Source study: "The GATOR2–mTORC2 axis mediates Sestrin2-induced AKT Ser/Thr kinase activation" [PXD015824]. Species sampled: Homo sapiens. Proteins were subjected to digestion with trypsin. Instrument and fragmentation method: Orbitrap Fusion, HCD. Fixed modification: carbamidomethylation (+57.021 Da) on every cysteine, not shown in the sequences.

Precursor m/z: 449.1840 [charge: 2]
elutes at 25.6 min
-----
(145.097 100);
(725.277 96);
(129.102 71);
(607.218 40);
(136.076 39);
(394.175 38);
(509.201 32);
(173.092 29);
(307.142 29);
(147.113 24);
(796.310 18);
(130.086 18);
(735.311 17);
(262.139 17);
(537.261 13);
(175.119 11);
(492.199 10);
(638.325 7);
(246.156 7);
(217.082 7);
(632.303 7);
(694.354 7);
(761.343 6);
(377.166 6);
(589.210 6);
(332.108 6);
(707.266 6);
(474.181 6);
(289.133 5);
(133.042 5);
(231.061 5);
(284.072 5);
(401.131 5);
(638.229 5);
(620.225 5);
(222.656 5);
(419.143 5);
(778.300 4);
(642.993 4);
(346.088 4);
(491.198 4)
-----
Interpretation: TASEDSCK
Match confidence: 99%
Modified residues: only the fixed ones
Formula: C33H56N10O17S
Precursor error: -1.2 ppm
Bond coverage: 6 of 7
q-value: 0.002
Source protein: Desmoplakin (DSP, P15924)
Organism: Homo sapiens
Peak assignments:
y1-H2O: 129.102
y1-NH3: 130.086
immonium C(cam): 133.042
a2: 145.097
y1: 147.113
b2: 173.092
internal SE: 217.082
y2-H2O: 289.133
y2: 307.142
internal SED: 332.108
y3: 394.175
internal SEDS: 419.143
y4-H2O: 491.198
y4: 509.201
y5-H2O: 620.225
y6-H2O: 707.266
y6: 725.277
y7-H2O: 778.300
y7: 796.310